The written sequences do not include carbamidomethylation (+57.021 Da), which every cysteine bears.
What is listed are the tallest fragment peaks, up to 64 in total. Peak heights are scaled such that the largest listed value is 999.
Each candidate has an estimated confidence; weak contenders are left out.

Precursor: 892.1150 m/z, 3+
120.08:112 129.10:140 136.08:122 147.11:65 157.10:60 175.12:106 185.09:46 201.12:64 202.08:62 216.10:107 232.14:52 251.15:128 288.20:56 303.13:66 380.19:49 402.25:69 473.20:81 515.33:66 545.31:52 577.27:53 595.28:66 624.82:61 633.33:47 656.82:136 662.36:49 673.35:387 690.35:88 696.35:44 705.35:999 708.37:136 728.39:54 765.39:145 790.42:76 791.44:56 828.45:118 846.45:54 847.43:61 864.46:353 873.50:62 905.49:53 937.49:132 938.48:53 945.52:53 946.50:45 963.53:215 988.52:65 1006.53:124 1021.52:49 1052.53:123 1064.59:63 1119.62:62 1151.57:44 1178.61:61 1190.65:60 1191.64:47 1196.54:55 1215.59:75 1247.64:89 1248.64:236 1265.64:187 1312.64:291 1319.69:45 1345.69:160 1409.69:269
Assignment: LHENTIGVVTNSPPYDFQM(ox)LNLR (confidence 0.99)
Mods: oxidation on M19; Molecular formula: C118H184N32O37S; Share of listed intensity explained: 86%; Precursor neutral mass: 2673.323 Da
Fragment ions: {"y1": 175.12, "y2": 288.20, "y3": 402.25, "y4": 515.33, "y5": 662.36, "y6": 790.42, "y7": 937.49, "y8": 1052.53, "y9": 1215.59, "y10": 1312.64, "y10++": 656.82, "y11": 1409.69, "y11++": 705.35, "b2": 251.15, "b3": 380.19, "b5": 595.28, "b6": 708.37, "b7": 765.39, "b8": 864.46, "b9": 963.53, "b10": 1064.59, "b11": 1178.61, "b12": 1265.64, "b12++": 633.33, "y7-CH4SO": 873.50, "y8-CH4SO": 988.52, "y11-H2O++": 696.35, "b5-H2O": 577.27, "b6-H2O": 690.35, "b8-H2O": 846.45, "b8-NH3": 847.43, "b9-H2O": 945.52, "b9-NH3": 946.50, "b12-H2O": 1247.64, "b12-NH3": 1248.64, "b12-NH3++": 624.82, "b13-NH3": 1345.69, "b13-NH3++": 673.35, "internal-GV-CO": 129.10, "internal-GV": 157.10, "internal-SP": 185.09, "internal-VT": 201.12, "internal-NS": 202.08, "internal-NT": 216.10, "internal-TNS": 303.13, "internal-PPYD": 473.20, "imm. F": 120.08, "imm. Y": 136.08}

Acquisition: The enzyme used for digestion was trypsin. How were the ions fragmented? By HCD.